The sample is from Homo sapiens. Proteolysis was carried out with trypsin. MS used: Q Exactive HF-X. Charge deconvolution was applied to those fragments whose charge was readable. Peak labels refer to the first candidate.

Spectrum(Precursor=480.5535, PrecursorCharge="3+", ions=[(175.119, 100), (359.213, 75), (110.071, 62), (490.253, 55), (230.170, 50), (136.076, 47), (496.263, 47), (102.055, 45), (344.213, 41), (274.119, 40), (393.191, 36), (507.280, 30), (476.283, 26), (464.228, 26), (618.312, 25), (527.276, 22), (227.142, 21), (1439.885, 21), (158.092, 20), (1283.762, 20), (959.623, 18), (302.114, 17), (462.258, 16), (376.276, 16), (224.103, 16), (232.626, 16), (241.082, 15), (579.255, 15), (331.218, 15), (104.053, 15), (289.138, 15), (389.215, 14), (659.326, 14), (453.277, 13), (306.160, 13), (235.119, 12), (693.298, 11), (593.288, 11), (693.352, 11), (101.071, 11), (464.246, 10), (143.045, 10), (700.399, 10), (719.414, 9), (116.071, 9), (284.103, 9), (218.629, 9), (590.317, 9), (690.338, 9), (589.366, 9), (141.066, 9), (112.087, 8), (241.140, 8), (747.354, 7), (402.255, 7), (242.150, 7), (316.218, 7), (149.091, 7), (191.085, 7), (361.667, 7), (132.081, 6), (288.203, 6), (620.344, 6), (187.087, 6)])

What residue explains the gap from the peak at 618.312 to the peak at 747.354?
Taking the difference yields 129.042, in agreement with glutamate (E), residue mass 129.043.

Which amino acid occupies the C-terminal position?
R, arginine.

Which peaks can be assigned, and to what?
175.119 [y1]; 359.213 [b1]; 490.253 [b2]; 230.170 [cleaved tag]; 102.055 [imm. E]; 393.191 [y3]; 464.228 [y4]; 618.312 [b3]; 158.092 [y1-NH3]; 462.258 [a2]; 224.103 [y4-NH3++]; 579.255 [y5]; 331.218 [a1]; 104.053 [imm. M]; 306.160 [y2]; 693.298 [y6]; 101.071 [imm. Q]; 590.317 [a3]; 112.087 [imm. R-NH3]; 747.354 [b4]

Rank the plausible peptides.
- (tmt)-EMQENDASMR (confident)

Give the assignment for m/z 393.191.
The m/z 393.191 peak is y3, meaning the last 3 residues (SMR), charge 1+.